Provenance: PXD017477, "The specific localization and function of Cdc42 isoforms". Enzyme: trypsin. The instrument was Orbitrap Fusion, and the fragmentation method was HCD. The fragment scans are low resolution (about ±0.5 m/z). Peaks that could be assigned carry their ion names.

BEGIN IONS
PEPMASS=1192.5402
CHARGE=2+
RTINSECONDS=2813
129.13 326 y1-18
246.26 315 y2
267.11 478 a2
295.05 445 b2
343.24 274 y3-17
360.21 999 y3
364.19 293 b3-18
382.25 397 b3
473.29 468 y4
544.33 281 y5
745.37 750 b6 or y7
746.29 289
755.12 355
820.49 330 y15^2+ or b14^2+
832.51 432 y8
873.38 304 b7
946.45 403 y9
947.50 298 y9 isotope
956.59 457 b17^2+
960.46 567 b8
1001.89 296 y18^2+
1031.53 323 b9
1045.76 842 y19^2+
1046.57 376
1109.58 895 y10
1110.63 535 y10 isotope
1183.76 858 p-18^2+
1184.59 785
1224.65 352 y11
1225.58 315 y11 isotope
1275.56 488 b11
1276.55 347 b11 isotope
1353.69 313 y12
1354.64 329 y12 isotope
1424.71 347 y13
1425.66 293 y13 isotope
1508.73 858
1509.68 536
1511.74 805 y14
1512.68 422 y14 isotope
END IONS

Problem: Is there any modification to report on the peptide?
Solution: No, none.

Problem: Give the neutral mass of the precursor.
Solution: Taking the proton mass 1.00728 off the m/z and then multiplying by 2 gives 2383.066 Da.

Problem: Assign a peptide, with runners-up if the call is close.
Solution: YMSFTDKSAEDYNSSNALNVK, 99%

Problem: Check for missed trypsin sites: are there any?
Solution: Missed cleavage count: 1; located after K7.